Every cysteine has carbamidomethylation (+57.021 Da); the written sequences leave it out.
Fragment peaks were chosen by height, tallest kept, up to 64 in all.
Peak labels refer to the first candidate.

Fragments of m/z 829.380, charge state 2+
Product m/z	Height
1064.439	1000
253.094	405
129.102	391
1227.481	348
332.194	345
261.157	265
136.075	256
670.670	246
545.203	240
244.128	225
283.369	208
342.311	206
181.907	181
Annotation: 129.10 y1-H2O; 136.08 Y immonium; 244.13 y2-NH3; 253.09 b2; 261.16 y2; 332.19 y3; 545.20 b4; 1064.44 b9
Leading candidate: HDEYSVFGEYVANK
Conf.: 90%
Also possible: none close
Modifications: none
Calculated mass: 1656.7420 Da
Share of listed intensity explained: 72%
Cleavages seen: 5 of 13
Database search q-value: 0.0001
Observed mass: 1656.745 Da

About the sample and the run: The study covers Spodoptera frugiperda and Trichoplusia ni. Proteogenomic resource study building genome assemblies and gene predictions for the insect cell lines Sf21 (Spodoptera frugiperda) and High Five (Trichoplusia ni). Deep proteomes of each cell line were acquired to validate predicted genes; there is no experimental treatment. Conditions of this sample: strain: High Five; material: cells; extract: tryptic peptides, high pH reversed-phase prefractionated; method: MaxQuant Andromeda peak list, HCD FTMS. Cleavage enzyme: trypsin. Note that fragments of known charge are reported as if singly charged.